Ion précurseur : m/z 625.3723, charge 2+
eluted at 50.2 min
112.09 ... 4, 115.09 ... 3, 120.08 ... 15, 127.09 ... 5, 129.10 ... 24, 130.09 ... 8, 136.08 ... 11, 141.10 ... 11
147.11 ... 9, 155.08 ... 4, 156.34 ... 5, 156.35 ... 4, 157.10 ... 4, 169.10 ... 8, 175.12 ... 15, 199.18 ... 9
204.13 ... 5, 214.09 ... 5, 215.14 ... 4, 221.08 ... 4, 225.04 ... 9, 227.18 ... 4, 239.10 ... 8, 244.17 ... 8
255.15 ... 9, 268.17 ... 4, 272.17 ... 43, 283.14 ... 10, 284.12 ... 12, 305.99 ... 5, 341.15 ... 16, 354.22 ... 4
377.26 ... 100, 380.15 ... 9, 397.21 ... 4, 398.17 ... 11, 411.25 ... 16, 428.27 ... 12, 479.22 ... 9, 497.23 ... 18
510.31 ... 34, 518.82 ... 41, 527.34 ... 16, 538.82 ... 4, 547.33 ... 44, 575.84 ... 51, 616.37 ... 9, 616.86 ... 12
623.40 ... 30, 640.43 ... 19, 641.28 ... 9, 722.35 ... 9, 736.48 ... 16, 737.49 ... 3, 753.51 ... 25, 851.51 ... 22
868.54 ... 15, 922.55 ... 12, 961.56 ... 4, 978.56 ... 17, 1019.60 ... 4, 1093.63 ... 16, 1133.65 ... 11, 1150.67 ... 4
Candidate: VGGPADILVRPR (0.99)
PTMs: none
Formula: C55H96N18O15
Calculated monoisotopic mass: 1248.7303 Da
Mass error: -0.2 ppm
Bonds covered: 10 of 11
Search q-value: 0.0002
Neutral mass: 1248.730 Da
Order taken from the database: P4-A5
Explained peaks:
- 112.09: imm R-NH3
- 127.09: GP-CO internal
- 129.10: a2
- 141.10: PA-CO internal
- 155.08: GP internal
- 157.10: b2
- 169.10: PA internal
- 175.12: y1
- 199.18: IL-CO internal
- 227.18: IL internal
- 255.15: y2-NH3
- 272.17: y2
- 283.14: GGPA internal
- 284.12: PAD internal
- 341.15: GPAD internal
- 377.26: y6++
- 397.21: PADI internal
- 411.25: y3-NH3
- 428.27: y3
- 479.22: b6-H2O
- 497.23: b6
- 510.31: y4-NH3
- 518.82: y9++
- 527.34: y4
- 538.82: y10-NH3++
- 547.33: y10++
- 575.84: y11++
- 616.37: precursor-H2O++
- 616.86: precursor-NH3++
- 623.40: y5-NH3
- 640.43: y5
- 736.48: y6-NH3
- 753.51: y6
- 851.51: y7-NH3
- 868.54: y7
- 922.55: y8-NH3
- 978.56: b10
- 1019.60: y9-NH3
- 1133.65: y11-NH3
- 1150.67: y11

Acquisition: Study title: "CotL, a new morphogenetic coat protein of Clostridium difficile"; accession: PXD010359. This sample is of Clostridioides difficile 630 origin. Experimental condition: strain: 630; material: spores; extract: total spore proteins, urea 8 M. enzyme=trypsin. Data were collected with HCD fragmentation on Q Exactive HF.